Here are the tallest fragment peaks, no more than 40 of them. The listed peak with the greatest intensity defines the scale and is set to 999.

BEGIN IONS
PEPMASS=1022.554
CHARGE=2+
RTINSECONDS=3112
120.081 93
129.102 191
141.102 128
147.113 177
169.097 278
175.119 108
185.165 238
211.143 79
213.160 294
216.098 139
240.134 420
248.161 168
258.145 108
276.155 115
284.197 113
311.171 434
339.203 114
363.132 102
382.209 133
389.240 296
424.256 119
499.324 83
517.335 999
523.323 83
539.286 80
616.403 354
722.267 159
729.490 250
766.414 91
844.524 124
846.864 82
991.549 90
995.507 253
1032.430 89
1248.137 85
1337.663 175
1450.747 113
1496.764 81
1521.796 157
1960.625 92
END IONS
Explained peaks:
mz,ion
147.113,y1
276.155,y2
389.240,y3
517.335,y4
616.403,y5
729.490,y6
995.507,y8
1337.663,y11
1450.747,y12
1521.796,y13
213.160,b2
284.197,b3
523.323,b6
129.102,y1-18
258.145,y2-18
499.324,y4-18
185.165,a2
141.102,AP-28 internal
169.097,AP internal
240.134,APA internal
311.171,APAA internal
424.256,PAAAI internal
539.286,PAAAID internal
Top candidate: VIAPAAAIDNLC[Trioxidation]DLVKLEK (90%)
PTMs: trioxidation on C12 | Theoretical neutral mass: 2043.0922 Da | Share of listed intensity explained: 75% | Neutral mass: 2043.093 Da

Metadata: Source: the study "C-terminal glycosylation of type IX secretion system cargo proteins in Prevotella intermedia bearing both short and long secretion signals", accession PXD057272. Organism(s): Prevotella intermedia ATCC 25611 = DSM 20706. The sample: strain: ATCC 25611; medium: brain-heart infusion and tryptic soy broth with hemin, vitamin K and cysteine; time: 24 h growth. Proteolysis was carried out with trypsin. The mass spectrometer used for acquisition was Orbitrap Fusion Lumos.